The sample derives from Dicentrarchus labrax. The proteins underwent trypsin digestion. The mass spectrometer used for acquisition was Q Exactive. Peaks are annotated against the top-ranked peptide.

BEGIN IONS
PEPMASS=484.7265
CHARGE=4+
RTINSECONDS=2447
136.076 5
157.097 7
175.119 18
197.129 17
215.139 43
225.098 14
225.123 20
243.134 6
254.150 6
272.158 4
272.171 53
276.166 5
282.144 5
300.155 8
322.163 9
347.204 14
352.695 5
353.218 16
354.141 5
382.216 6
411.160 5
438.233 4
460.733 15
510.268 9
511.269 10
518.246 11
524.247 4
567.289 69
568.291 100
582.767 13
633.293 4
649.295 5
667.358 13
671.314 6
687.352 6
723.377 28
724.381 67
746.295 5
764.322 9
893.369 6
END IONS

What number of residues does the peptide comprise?
16 amino acid residues.

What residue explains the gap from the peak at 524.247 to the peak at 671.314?
With a residue mass of 147.068, phenylalanine (F) matches the gap of 147.067.

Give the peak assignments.
ion	m/z
y1	175.119
y2	272.171
y5 2+	352.695
y7 2+	460.733
y8 2+	518.246
y9 2+	582.767
y10 2+	633.293
b5	524.247
b6	671.314
y5-NH3	687.352
internal-SHE	354.141
internal-SHEG	411.160

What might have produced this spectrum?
{"LSHEGFTEDSEFREPR": "very high, 99%"}
Probably co-isolated: ELGVGYATR/2 at m/z 483.26, with b2 243.134, y2 276.166, b3 300.155, y3 347.204, y4 510.268, y5 567.289, y7 723.377